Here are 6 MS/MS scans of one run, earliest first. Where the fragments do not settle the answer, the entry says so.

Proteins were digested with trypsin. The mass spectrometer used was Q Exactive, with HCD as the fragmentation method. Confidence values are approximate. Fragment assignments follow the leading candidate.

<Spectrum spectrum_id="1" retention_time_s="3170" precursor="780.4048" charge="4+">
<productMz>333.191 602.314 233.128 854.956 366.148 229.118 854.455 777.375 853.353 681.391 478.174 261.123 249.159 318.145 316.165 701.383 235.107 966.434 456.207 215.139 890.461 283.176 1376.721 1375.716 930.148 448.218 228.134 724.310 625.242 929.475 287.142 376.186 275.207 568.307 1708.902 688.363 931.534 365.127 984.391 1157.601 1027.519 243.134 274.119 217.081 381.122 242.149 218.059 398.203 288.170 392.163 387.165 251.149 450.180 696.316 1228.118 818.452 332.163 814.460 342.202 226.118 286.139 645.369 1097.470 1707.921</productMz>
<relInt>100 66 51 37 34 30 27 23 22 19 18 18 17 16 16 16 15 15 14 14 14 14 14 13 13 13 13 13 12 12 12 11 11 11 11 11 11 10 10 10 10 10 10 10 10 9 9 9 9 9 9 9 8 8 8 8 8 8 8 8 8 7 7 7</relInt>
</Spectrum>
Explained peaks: 333.191 [y2 +WK], 448.218 [y3 +D], 777.375 [y6 +SEI], 890.461 [y7 +I], 1027.519 [y8 +H], 854.455 [y15^2], 929.475 [y24^3], 332.163 [b3 +SIM], 316.165 [y2-17], 283.176 [internal-PGK], 286.139 [internal-DGL], 318.145 [internal-PYG], 342.202 [internal-VEI], 365.127 [internal-GC(cam)F], 376.186 [internal-FVE], 381.122 [internal-YGC(cam)], 392.163 [internal-MPY], 398.203 [internal-PGKD], 478.174 [internal-PYGC(cam)], 568.307 [internal-PGKDGL], 625.242 [internal-PYGC(cam)F], 724.310 [internal-PYGC(cam)FV], 854.956 [y15^2 iso1]
Candidate: SIMPYGC(cam)FVEILPGKDGLLHISEIDWK via the M+1 peak
Conf.: highly likely, 90%
Modified residues: carbamidomethylation on C7
Bond coverage: 7 of 26

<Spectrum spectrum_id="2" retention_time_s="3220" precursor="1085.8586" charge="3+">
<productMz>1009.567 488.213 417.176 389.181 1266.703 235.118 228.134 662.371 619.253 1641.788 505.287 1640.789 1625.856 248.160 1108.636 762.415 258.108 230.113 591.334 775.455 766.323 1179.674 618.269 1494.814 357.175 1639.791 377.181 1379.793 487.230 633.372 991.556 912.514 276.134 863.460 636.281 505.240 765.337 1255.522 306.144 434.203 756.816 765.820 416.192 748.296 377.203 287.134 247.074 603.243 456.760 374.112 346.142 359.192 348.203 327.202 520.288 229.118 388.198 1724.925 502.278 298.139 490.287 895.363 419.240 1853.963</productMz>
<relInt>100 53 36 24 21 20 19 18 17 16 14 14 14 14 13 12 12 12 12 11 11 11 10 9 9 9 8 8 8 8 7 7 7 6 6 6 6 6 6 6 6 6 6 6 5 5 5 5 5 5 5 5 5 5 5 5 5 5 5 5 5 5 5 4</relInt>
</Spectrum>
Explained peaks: 248.160 [y2 +TK], 377.203 [y3 +E], 490.287 [y4 +L], 591.334 [y5 +T], 662.371 [y6 +A], 775.455 [y7 +L], 912.514 [y8 +H], 456.760 [y8^2], 1009.567 [y9 +P], 505.287 [y9^2], 1108.636 [y10 +V], 1179.674 [y11 +A], 1266.703 [y12 +S], 1379.793 [y13 +L], 1494.814 [y14 +D], 1625.856 [y15 +M], 1724.925 [y16 +V], 1853.963 [y17 +E], 230.113 [b2 +QT], 287.134 [b3 +G], 434.203 [b4 +F], 505.240 [b5 +A], 636.281 [b6 +M], 359.192 [y3-18], 991.556 [y9-18], 416.192 [b4-18], 417.176 [b4-17], 487.230 [b5-18], 488.213 [b5-17], 618.269 [b6-18], 619.253 [b6-17], 765.337 [b7-18], 766.323 [b7-17], 1255.522 [b12-18], 228.134 [internal-VQ], 229.118 [internal-EV], 235.118 [internal-PH], 247.074 [internal-MD], 258.108 [internal-QE], 276.134 [internal-GFA], 306.144 [internal-TGF], 346.142 [internal-VMD], 348.203 [internal-PHL], 357.175 [internal-VQE], 377.181 [internal-TGFA], 419.240 [internal-PHLA], 520.288 [internal-PHLAT], 633.372 [internal-PHLATL]
Candidate: QTGFAMFC(cam)SGSVQEVMDLSAVPHLATLETK via the M+1 peak
Conf.: almost certain, 99%
Modified residues: carbamidomethylation on C8
Bond coverage: 21 of 29

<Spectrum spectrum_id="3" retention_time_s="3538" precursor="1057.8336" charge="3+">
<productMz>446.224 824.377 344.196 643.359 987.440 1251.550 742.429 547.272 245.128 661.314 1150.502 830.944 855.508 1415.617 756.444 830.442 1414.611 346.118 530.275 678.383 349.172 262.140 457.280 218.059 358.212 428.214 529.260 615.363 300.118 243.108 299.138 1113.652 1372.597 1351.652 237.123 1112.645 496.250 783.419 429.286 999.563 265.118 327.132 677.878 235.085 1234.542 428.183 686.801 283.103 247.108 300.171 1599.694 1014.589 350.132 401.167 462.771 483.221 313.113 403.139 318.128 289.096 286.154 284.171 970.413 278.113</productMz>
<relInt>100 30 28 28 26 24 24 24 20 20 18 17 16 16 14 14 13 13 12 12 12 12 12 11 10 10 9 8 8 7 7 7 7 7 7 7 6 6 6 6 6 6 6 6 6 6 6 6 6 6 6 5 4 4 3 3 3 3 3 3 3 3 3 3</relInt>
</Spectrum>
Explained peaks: 262.140 [y2 +DK], 349.172 [y3 +S], 446.224 [y4 +P], 547.272 [y5 +T], 661.314 [y6 +N], 824.377 [y7 +Y], 987.440 [y8 +Y], 1150.502 [y9 +Y], 1251.550 [y10 +T], 1414.611 [y11 +Y], 1599.694 [y13 +GQ], 358.212 [b3 +LPF], 457.280 [b4 +V], 643.359 [b5 +W], 756.444 [b6 +L], 855.508 [b7 +V], 1112.645 [b10 +SAV], 428.214 [y4-18], 529.260 [y5-18], 970.413 [y8-17], 429.286 [a4], 615.363 [a5], 218.059 [internal-GC(cam)], 237.123 [internal-YT-28], 243.108 [internal-GNA], 245.128 [internal-PF], 247.108 [internal-YT-18], 265.118 [internal-YT], 278.113 [internal-YN], 286.154 [internal-VW], 289.096 [internal-AGC(cam)], 299.138 [internal-YY-28], 300.118 [internal-PSD], 300.171 [internal-WL], 327.132 [internal-YY], 344.196 [internal-PFV], 346.118 [internal-C(cam)GQ], 401.167 [internal-TPSD], 403.139 [internal-NAGC(cam)], 428.183 [internal-YTY], 530.275 [internal-PFVW], 742.429 [internal-PFVWLV], 1113.652 [b10 iso1], 1415.617 [y11 iso1]
Candidate: LPFVWLVSAVGNAGC(cam)GQYTYYYNTPSDK via the M+1 peak
Conf.: more likely than not, 80%
Lower-ranked matches: LPFVWLVSAVGN(deam)AGC(cam)GQYTYYYNTPSDK (less likely, 15%)

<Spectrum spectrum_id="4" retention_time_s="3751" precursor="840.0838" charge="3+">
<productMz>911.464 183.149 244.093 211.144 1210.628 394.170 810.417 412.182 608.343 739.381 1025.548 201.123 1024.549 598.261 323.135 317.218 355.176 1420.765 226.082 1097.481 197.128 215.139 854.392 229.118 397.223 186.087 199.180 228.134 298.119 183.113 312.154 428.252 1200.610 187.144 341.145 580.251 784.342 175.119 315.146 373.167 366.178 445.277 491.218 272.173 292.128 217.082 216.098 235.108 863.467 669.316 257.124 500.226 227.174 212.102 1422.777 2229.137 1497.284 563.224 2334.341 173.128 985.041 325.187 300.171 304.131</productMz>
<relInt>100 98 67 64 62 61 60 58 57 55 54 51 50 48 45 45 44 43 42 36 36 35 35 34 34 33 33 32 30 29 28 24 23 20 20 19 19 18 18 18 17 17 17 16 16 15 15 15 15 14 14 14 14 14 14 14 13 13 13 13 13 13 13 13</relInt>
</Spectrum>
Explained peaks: 317.218 [y3 +GLK], 445.277 [y4 +Q], 608.343 [y5 +Y], 739.381 [y6 +M], 810.417 [y7 +A], 911.464 [y8 +T], 1024.549 [y9 +L], 1210.628 [y10 +W], 1420.765 [y12 +PI], 244.093 [b2 +EN], 341.145 [b3 +P], 412.182 [b4 +A], 598.261 [b5 +W], 784.342 [b6 +W], 1097.481 [b9 +QGQ], 428.252 [y4-17], 226.082 [b2-18], 323.135 [b3-18], 394.170 [b4-18], 580.251 [b5-18], 216.098 [a2], 183.149 [internal-PI-28], 186.087 [internal-QG], 187.144 [internal-LT-28], 197.128 [internal-LT-18], 211.144 [internal-PI], 212.102 [internal-NP], 215.139 [internal-LT], 272.173 [internal-IW-28], 292.128 [internal-YQ], 300.171 [internal-IW], 304.131 [internal-TAM], 315.146 [internal-WQ], 355.176 [internal-PAW], 373.167 [internal-WW], 397.223 [internal-PIW], 500.226 [internal-WQGQ], 669.316 [internal-PAWWQ], 1025.548 [y9 iso1]
Candidate: ENPAWWQGQPIWLTAMYQGLK via the M+1 peak
Conf.: almost certain, 98%
Modified residues: none
Bond coverage: 14 of 20

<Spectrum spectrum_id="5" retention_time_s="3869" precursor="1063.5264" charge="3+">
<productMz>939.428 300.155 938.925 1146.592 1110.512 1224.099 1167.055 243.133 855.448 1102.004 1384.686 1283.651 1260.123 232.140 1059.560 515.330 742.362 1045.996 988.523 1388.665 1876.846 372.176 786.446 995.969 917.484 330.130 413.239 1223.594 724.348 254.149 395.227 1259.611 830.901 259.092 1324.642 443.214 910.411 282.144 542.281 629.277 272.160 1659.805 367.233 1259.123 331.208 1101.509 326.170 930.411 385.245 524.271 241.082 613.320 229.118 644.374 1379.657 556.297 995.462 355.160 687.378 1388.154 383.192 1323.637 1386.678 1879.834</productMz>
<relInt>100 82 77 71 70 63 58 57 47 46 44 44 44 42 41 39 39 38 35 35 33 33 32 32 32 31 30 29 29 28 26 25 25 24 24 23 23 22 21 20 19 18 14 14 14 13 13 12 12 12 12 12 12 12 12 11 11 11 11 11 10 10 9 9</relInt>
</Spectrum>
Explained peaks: 232.140 [y2 +GR], 331.208 [y3 +V], 515.330 [y5 +AL], 644.374 [y6 +E], 786.446 [y8 +AA], 917.484 [y9 +M], 988.523 [y10 +A], 1059.560 [y11 +A], 1146.592 [y12 +S], 1283.651 [y13 +H], 1384.686 [y14 +T], 1659.805 [y17 +SGM], 910.411 [y18^2 +C(cam)], 1876.846 [y19 +G], 938.925 [y19^2], 995.462 [y20^2 +I], 1045.996 [y21^2 +T], 1110.512 [y22^2 +E], 1167.055 [y23^2 +I], 1223.594 [y24^2 +L], 1259.123 [y25^2 +A], 1323.637 [y26^2 +E], 1388.154 [y27^2 +E], 300.155 [b3 +EGI], 413.239 [b4 +I], 542.281 [b5 +E], 742.362 [b7 +EA], 855.448 [b8 +L], 930.411 [y19-17^2], 1101.509 [y22-18^2], 1102.004 [y22-17^2], 282.144 [b3-18], 395.227 [b4-18], 524.271 [b5-18], 724.348 [b7-18], 272.160 [a3], 385.245 [a4], 241.082 [internal-EE-18], 243.133 [internal-IE], 259.092 [internal-EE], 330.130 [internal-EEA], 372.176 [internal-IEE], 443.214 [internal-IEEA], 939.428 [y19^2 iso1], 995.969 [y20^2 iso1], 1224.099 [y24^2 iso1], 1388.665 [y27^2 iso1]
Candidate: EGIIEEALIETIGC(cam)SGMTHSAAMAAEALVGR via the M+1 peak
Conf.: almost certain, 99%
Modified residues: carbamidomethylation on C14
Bond coverage: 23 of 30

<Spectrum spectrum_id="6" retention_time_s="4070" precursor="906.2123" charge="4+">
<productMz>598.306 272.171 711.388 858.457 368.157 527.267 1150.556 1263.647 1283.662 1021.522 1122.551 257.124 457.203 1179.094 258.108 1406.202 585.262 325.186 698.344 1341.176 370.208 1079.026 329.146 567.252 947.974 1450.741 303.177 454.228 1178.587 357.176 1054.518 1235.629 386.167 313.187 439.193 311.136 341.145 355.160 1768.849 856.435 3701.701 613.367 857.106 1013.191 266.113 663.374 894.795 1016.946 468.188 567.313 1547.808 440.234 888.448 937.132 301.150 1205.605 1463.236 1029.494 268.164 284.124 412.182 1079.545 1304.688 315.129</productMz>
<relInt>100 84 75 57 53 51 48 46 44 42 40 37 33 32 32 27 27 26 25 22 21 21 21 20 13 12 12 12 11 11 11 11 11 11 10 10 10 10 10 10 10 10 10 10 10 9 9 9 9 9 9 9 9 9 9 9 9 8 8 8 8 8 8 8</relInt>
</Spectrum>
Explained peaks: 303.177 [y3 +GAR], 440.234 [y4 +H], 527.267 [y5 +S], 598.306 [y6 +A], 711.388 [y7 +I], 858.457 [y8 +F], 1021.522 [y9 +Y], 1150.556 [y10 +E], 1263.647 [y11 +L], 947.974 [y17^2], 1079.026 [y19^2 +N(deam)F], 1122.551 [y20^2 +S], 1179.094 [y21^2 +L], 1235.629 [y22^2 +I], 856.435 [y23^3 +P], 1341.176 [y24^2 +N], 329.146 [b4], 386.167 [b5 +G], 457.203 [b6 +A], 585.262 [b7 +Q], 698.344 [b8 +I], 1054.518 [b11 +IEN], 311.136 [b4-18], 368.157 [b5-18], 439.193 [b6-18], 567.252 [b7-18], 301.150 [a4], 257.124 [internal-GAQ], 258.108 [internal-GAE], 313.187 [internal-AQI], 315.129 [internal-GAEG], 325.186 [internal-NPI], 341.145 [internal-ENP], 357.176 [internal-IEN], 370.208 [internal-GAQI], 454.228 [internal-IENP]
Candidate: AGAEGAQIIENPILSN(deam)FKEGMSVLEYFIASHGAR via the M+1 peak
Conf.: highly likely, 85%
Modified residues: deamidation on N16
Bond coverage: 21 of 33